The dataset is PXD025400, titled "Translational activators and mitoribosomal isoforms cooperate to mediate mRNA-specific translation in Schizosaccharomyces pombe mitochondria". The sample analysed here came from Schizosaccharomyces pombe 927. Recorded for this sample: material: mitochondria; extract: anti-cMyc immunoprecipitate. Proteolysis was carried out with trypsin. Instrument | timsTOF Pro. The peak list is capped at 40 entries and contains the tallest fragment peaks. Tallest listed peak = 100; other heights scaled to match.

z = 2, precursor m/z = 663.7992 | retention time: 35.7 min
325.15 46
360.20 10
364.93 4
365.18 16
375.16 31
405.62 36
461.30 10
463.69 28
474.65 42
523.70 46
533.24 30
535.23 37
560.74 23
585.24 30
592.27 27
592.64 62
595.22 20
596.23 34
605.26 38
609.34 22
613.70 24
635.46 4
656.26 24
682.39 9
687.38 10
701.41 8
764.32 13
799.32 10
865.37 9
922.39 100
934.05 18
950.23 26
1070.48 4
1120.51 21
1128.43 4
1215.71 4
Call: VASFGTSDSDNAR [90%]
Modified residues: none; Molecular formula: C53H83N17O23; Error: -0.7 ppm; Protein: ATP-dependent 6-phosphofructokinase (pfk1, O42938); Protein's organism: Schizosaccharomyces pombe; Observed mass: 1325.584 Da
Labelled peaks: 360.20 y3 | 764.32 y7 | 865.37 y8 | 922.39 y9 | 535.23 y10++ | 605.26 y12-H2O++